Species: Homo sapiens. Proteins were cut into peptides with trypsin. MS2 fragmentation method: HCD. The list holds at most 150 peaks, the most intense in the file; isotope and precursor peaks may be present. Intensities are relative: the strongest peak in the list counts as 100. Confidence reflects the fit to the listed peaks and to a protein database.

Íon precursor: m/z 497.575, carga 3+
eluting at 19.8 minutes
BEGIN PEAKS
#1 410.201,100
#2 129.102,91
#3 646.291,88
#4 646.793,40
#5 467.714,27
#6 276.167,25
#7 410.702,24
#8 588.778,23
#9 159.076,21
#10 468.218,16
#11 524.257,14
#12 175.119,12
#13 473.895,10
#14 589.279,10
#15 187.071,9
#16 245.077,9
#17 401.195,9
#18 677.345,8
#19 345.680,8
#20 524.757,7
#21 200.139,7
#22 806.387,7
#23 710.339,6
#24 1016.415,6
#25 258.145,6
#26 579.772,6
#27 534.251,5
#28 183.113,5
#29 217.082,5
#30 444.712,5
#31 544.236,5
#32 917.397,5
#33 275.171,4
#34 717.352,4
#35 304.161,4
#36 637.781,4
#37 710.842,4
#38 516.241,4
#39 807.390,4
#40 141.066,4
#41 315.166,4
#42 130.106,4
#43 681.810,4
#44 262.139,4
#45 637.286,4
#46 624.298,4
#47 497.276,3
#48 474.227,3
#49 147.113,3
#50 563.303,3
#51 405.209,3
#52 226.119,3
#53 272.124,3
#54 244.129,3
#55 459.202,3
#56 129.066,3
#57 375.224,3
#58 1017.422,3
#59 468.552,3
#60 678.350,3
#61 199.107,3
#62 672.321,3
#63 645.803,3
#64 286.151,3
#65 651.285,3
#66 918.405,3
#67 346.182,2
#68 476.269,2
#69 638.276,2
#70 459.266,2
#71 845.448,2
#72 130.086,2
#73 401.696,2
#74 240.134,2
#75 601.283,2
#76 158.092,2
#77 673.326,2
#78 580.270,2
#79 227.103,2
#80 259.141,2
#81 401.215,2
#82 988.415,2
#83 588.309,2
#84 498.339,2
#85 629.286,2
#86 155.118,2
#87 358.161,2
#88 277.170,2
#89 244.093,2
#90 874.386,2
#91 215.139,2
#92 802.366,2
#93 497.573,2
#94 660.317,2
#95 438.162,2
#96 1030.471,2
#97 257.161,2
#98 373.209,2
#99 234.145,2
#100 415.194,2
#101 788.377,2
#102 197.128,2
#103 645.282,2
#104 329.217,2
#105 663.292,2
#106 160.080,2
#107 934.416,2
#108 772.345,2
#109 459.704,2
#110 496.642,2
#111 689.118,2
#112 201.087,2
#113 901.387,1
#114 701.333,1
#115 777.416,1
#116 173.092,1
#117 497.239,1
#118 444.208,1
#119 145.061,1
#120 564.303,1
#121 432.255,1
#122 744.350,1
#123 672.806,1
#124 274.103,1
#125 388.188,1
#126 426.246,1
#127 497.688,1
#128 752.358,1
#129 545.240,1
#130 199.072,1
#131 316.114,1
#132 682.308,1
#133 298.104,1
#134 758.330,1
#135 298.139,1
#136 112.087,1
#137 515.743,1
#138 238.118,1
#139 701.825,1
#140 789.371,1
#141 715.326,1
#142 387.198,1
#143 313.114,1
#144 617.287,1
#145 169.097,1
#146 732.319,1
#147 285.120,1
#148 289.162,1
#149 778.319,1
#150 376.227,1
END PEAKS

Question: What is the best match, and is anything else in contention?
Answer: AKDELN[Deamidated]EREETR - 99%

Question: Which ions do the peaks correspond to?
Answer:
m/z 410.20: y6²⁺
m/z 646.29: y10²⁺
m/z 646.79: y10²⁺ isotope
m/z 467.71: y7²⁺
m/z 276.17: y2
m/z 410.70: y6²⁺ isotope
m/z 588.78: y9²⁺
m/z 468.22: y7²⁺ isotope
m/z 524.26: y8²⁺
m/z 175.12: y1
m/z 473.90: y11³⁺
m/z 589.28: y9²⁺ isotope
m/z 245.08: int(DE)
m/z 401.20: y6-H2O²⁺
m/z 345.68: y5²⁺
m/z 524.76: y8²⁺ isotope
m/z 200.14: b2
m/z 710.34: y11²⁺
m/z 579.77: y9-H2O²⁺
m/z 534.25: y4
m/z 183.11: b2-NH3
m/z 217.08: int(DE-CO)
m/z 544.24: int(EREE)
m/z 917.40: y7-NH3
m/z 637.78: y10-NH3²⁺
m/z 710.84: y11²⁺ isotope
m/z 516.24: y4-H2O
m/z 315.17: b3
m/z 637.29: y10-H2O²⁺
m/z 474.23: y11³⁺ isotope
m/z 405.21: y3
m/z 244.13: int(KD)
m/z 459.20: y7-NH3²⁺
m/z 672.32: b6
m/z 286.15: int(ER)
m/z 918.41: y7-NH3 isotope
m/z 346.18: y5²⁺ isotope
m/z 401.70: y6-H2O²⁺ isotope
m/z 158.09: y1-NH3
m/z 673.33: b6 isotope
m/z 580.27: y9-H2O²⁺ isotope
m/z 259.14: y2-NH3
m/z 358.16: int(DEL)
m/z 277.17: y2 isotope
m/z 802.37: y6-NH3
m/z 497.57: p³⁺
m/z 1030.47: y8-NH3
m/z 415.19: int(ERE)
m/z 934.42: y7
m/z 459.70: y7-NH3²⁺ isotope
m/z 701.33: y11-H2O²⁺
m/z 444.21: b4
m/z 545.24: int(EREE) isotope
m/z 298.14: b3-NH3
m/z 112.09: R-NH3 immonium
m/z 515.74: y8-NH3²⁺
m/z 701.83: y11-NH3²⁺
m/z 387.20: y3-H2O